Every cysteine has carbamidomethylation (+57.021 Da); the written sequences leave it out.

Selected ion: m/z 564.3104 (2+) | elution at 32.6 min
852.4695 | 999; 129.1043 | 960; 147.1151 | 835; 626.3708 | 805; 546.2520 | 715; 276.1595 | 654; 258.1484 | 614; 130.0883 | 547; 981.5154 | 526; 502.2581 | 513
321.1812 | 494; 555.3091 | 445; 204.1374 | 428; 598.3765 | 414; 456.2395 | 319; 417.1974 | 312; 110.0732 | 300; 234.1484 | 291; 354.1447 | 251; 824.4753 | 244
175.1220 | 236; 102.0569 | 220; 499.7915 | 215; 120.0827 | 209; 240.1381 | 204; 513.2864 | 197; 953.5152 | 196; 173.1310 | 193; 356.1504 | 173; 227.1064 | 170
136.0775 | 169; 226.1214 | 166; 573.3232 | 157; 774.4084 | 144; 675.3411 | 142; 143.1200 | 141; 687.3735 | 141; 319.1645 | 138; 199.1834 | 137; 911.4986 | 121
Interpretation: ERLNLPEEK
Posterior probability: 90%
Mods: none
Formula: C48H82N14O17
Theoretical neutral mass: 1126.5982 Da
Precursor mass error: +7.1 ppm
Share of listed intensity explained: 62%
From protein: Beta-ketoacyl-[acyl-carrier-protein] synthase III (fabH, A0A1D2KCR8)
Residues: 249-257
Organism: Brochothrix thermosphacta
Precursor neutral mass: 1126.606 Da
Stretches of unproven order: R2-N4, P6-E7
Matched peaks:
852.4695 | 999 b(7)+; 129.1043 | 960 y(1)-H2O+; 147.1151 | 835 y(1)+; 626.3708 | 805 b(5)+; 546.2520 | 715 unknown; 276.1595 | 654 y(2)+; 258.1484 | 614 y(2)-H2O+; 130.0883 | 547 y(1)-NH3+; 981.5154 | 526 b(8)+; 502.2581 | 513 y(4)+
321.1812 | 494 unknown; 555.3091 | 445 precursor-H2O++; 204.1374 | 428 unknown; 598.3765 | 414 a(5)+; 456.2395 | 319 unknown; 417.1974 | 312 unknown; 110.0732 | 300 unknown; 234.1484 | 291 unknown; 354.1447 | 251 unknown; 824.4753 | 244 a(7)+
175.1220 | 236 unknown; 102.0569 | 220 a(1)+; 499.7915 | 215 y(8)++; 120.0827 | 209 unknown; 240.1381 | 204 unknown; 513.2864 | 197 b(4)+; 953.5152 | 196 a(8)+; 173.1310 | 193 unknown; 356.1504 | 173 int PEE; 227.1064 | 170 int PE
136.0775 | 169 unknown; 226.1214 | 166 unknown; 573.3232 | 157 unknown; 774.4084 | 144 unknown; 675.3411 | 142 unknown; 143.1200 | 141 unknown; 687.3735 | 141 unknown; 319.1645 | 138 unknown; 199.1834 | 137 unknown; 911.4986 | 121 unknown

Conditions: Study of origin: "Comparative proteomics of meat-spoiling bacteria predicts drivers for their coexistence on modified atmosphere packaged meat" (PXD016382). The sample: material: bacterial cells; medium: meat simulation medium; time: exponential growth phase. Proteins were proteolysed with trypsin. Instrument and fragmentation method: Q Exactive HF-X, HCD.